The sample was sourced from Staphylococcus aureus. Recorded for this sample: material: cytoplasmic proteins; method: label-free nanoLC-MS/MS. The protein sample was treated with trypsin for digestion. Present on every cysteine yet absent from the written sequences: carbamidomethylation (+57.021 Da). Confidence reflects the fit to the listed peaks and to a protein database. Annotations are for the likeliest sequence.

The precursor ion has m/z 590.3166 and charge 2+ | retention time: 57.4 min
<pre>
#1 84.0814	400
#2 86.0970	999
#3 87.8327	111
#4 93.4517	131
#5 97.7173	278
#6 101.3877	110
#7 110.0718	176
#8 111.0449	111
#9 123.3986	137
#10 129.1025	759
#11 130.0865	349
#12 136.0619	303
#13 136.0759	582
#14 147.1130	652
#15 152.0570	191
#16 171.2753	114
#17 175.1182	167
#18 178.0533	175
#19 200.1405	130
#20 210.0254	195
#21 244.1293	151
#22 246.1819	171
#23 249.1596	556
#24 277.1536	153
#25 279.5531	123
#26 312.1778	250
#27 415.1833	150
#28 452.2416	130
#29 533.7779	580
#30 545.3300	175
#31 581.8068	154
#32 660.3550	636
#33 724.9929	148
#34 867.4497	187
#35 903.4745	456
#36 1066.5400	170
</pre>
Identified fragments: 147.1130 [y1+ +K]; 246.1819 [y2+ +V]; 545.3300 [y5+ +GEL]; 660.3550 [y6+ +N[+0.9840]]; 903.4745 [y8+ +DK]; 452.2416 [y8++]; 1066.5400 [y9+ +Y]; 533.7779 [y9++]; 277.1536 [b2+ +IY]; 129.1025 [y1-H2O+]; 130.0865 [y1-NH3+]; 249.1596 [a2+]; 581.8068 [parent-NH3++]; 244.1293 [internal DK]; 415.1833 [internal N[+0.9840]GEL]; 84.0814 [immonium K-NH3]; 86.0970 [immonium L/I]; 136.0759 [immonium Y]
What it could be:
1. IYDKN[+0.9840]GELVK (very strong)
Mods: deamidation on N5 | Formula: C53H86N12O18 | Calculated mass: 1178.6183 Da | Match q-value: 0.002